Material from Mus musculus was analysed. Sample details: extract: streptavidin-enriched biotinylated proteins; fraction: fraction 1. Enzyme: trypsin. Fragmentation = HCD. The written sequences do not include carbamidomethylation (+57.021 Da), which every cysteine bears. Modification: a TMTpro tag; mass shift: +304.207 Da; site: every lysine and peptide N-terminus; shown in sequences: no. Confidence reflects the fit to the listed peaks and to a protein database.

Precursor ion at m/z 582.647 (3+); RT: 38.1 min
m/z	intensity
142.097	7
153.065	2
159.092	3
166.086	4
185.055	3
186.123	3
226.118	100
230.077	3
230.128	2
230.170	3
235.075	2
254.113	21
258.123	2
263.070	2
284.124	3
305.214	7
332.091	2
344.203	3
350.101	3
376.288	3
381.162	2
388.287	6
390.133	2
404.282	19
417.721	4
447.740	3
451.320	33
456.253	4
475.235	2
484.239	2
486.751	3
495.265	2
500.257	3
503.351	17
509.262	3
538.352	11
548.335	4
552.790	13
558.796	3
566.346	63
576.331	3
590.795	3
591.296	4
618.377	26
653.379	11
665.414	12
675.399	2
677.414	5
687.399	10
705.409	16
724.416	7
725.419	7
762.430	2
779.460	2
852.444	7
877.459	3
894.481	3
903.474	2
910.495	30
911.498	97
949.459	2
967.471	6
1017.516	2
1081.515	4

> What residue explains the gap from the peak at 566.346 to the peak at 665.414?
The residue mass of valine (V) is 99.068, which matches the gap of 99.068.

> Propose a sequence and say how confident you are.
1. VVDSM[+15.9949]DNVDK - 0.99

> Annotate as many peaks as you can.
305.214 [whole tag] | 332.091 [int DSM[+15.9949]-H2O] | 350.101 [int DSM[+15.9949]] | 376.288 [a1] | 404.282 [b1] | 451.320 [y1] | 503.351 [b2] | 548.335 [y2-H2O] | 566.346 [y2] | 618.377 [b3] | 665.414 [y3] | 677.414 [a4] | 687.399 [b4-H2O] | 705.409 [b4] | 762.430 [y4-NH3] | 779.460 [y4] | 852.444 [b5] | 877.459 [y5-NH3] | 894.481 [y5] | 903.474 [b6-CH4SO] | 949.459 [b6-H2O] | 967.471 [b6] | 1017.516 [b7-CH4SO] | 1081.515 [b7]

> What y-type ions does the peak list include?
y1, y2, y3, y4 and y5.

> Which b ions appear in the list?
b1, b2, b3, b4, b5, b6 and b7.